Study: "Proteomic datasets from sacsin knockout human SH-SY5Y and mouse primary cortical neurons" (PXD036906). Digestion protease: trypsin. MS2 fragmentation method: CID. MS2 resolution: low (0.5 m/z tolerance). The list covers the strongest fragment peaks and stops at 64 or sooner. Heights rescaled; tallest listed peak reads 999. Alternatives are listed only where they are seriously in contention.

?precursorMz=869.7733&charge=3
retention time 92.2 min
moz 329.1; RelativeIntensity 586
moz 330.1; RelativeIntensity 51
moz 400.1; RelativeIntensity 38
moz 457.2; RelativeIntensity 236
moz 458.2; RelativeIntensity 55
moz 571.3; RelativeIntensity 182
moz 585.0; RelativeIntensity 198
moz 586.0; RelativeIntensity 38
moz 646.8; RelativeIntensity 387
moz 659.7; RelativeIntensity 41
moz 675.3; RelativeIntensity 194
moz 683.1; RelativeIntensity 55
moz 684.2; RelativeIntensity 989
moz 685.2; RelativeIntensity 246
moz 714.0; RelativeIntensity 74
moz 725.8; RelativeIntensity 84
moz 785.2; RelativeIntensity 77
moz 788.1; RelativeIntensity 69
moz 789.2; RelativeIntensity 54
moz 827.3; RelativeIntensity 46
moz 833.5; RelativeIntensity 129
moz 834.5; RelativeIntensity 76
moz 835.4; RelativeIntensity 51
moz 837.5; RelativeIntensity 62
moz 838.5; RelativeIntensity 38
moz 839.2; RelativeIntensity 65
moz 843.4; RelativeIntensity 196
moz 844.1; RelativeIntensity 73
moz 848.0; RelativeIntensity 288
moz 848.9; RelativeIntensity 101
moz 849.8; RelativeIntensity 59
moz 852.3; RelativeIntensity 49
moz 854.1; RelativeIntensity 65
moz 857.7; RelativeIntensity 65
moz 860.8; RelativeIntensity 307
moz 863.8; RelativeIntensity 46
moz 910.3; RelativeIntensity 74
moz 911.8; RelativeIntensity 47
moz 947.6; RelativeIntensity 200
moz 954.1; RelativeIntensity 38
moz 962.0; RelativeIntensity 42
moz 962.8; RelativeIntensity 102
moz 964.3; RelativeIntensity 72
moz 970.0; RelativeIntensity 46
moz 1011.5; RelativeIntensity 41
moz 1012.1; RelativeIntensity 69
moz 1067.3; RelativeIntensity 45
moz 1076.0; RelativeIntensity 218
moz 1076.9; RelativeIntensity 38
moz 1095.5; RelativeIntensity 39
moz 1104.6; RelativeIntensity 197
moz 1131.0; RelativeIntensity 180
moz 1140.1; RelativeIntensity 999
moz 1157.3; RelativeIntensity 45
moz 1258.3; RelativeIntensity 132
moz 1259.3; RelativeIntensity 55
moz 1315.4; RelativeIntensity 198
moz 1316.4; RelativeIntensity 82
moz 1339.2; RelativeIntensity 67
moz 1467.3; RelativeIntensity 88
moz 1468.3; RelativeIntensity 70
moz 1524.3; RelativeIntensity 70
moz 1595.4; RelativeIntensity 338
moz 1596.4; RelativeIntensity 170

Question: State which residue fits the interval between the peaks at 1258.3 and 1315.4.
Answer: The residue mass of glycine (G) is 57.0, which matches the gap of 57.1.

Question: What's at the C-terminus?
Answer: It is arginine (R).

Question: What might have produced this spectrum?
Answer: {"[TMT6plex]-DLLLPESC[Carbamidomethyl]TGPPQGQAEGAGAPGR": 0.99}

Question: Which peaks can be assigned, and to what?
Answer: 329.1 -> y3; 400.1 -> y4; 457.2 -> y5 or y10(2+); 571.3 -> b3; 585.0 -> y7; 586.0 -> y7+i; 646.8 -> y14(2+); 675.3 -> y15(2+); 684.2 -> b4; 685.2 -> b4+i; 714.0 -> y8; 725.8 -> y16(2+); 785.2 -> y9; 848.0 -> b14(2+); 863.8 -> p-18(3+); 910.3 -> b6; 911.8 -> b15(2+); 947.6 -> b16(2+); 962.8 -> y20(2+); 1076.0 -> b19(2+); 1095.5 -> b20-18(2+); 1104.6 -> b20(2+); 1131.0 -> b21-18(2+); 1140.1 -> b21(2+); 1157.3 -> b8; 1258.3 -> b9; 1259.3 -> b9+i; 1315.4 -> b10; 1316.4 -> b10+i

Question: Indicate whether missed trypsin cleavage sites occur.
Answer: No site was missed.

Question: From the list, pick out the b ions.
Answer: b3, b4, b6, b8, b9, b10, b14, b15, b16, b19, b20 and b21.

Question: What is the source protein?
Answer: Retinoic acid-induced protein 1 (Rai1, Q61818), residues 1006 to 1029.

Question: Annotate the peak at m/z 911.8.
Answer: You are looking at b15(2+) at m/z 911.8, which corresponds to the first 15 residues (DLLLPESCTGPPQGQ), charge 2+.